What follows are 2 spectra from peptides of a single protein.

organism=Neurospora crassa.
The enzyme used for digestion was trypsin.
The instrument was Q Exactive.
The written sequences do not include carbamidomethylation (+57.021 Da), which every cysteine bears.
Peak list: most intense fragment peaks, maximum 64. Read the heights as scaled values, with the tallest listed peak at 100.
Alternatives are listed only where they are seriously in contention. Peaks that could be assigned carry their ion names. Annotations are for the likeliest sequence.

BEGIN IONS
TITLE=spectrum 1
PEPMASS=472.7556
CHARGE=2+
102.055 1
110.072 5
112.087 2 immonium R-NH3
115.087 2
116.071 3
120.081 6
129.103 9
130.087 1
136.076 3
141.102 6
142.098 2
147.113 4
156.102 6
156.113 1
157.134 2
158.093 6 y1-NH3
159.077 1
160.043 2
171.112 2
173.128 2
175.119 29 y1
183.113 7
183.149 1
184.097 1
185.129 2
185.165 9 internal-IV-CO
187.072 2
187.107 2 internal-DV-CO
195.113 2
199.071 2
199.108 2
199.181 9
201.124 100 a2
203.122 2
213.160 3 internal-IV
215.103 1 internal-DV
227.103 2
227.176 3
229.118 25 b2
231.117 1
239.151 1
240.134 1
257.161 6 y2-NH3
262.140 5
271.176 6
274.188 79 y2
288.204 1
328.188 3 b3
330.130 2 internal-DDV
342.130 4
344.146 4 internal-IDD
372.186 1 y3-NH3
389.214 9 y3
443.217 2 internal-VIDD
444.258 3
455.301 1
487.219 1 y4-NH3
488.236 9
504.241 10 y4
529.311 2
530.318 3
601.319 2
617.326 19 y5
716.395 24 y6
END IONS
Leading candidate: DIVIDDVR
Confidence: very high

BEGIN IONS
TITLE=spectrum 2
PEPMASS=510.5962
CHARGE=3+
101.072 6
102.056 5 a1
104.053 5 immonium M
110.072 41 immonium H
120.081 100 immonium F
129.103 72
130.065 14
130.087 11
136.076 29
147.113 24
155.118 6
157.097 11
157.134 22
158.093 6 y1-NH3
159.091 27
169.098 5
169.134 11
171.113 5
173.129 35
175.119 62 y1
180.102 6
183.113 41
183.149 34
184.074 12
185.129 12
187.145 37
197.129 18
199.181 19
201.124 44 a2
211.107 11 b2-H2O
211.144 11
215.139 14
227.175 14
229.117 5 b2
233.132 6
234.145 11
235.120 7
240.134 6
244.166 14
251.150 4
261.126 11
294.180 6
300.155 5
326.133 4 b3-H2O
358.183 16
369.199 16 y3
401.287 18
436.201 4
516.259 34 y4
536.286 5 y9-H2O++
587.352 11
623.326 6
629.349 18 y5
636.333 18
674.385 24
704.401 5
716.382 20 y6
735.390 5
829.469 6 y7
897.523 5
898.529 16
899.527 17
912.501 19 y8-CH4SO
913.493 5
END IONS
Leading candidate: EVDPIM[Oxidation]LSIFGHR
Confidence: very high

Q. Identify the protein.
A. 5-oxoprolinase (NCU04569, V5INS7).

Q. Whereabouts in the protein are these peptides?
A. DIVIDDVR (658-665), EVDPIMLSIFGHR (774-786).

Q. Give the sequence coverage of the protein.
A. The sequence coverage is 21 of 1375 residues, equal to 2%.